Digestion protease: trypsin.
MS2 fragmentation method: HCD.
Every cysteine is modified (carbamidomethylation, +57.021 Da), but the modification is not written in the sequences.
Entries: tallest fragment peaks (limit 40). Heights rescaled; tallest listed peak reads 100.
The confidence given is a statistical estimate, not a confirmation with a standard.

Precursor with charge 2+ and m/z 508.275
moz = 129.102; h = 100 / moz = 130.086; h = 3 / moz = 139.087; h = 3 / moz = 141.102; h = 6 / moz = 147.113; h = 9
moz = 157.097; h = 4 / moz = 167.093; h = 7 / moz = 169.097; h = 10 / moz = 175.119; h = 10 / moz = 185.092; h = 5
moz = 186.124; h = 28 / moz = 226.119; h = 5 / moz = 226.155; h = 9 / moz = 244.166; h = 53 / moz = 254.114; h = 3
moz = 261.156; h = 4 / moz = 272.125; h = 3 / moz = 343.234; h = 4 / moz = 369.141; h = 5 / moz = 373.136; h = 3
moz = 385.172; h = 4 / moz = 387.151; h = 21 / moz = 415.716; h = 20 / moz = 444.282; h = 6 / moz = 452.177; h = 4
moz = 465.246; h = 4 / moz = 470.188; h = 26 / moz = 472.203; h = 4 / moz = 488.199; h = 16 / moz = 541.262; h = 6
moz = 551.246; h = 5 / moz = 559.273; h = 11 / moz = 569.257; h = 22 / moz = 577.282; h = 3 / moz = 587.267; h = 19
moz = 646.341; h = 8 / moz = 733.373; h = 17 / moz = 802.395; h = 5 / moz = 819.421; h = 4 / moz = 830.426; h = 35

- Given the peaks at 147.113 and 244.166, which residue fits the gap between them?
  Observed 97.053, residue mass 97.053, matched to proline (P).

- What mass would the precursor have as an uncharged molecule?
  1014.535 Da [(m/z − 1.00728) × 2].

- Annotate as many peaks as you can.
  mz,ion
147.11,y1 +K
244.17,y2 +P
343.23,y3 +V
444.28,y4 +T
646.34,y6 +SD
733.37,y7 +S
830.43,y8 +P
415.72,y8++
186.12,b2 +GK
129.10,y1-H2O
130.09,y1-NH3
226.16,y2-H2O
169.10,b2-NH3
254.11,int. PSS-H2O
272.13,int. PSS
387.15,int. PSSD
488.20,int. PSSDT
587.27,int. PSSDTV

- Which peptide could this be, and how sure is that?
  #1 GKPSSDTVPK - 99%

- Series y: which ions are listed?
  y1, y2, y3, y4, y6, y7 and y8.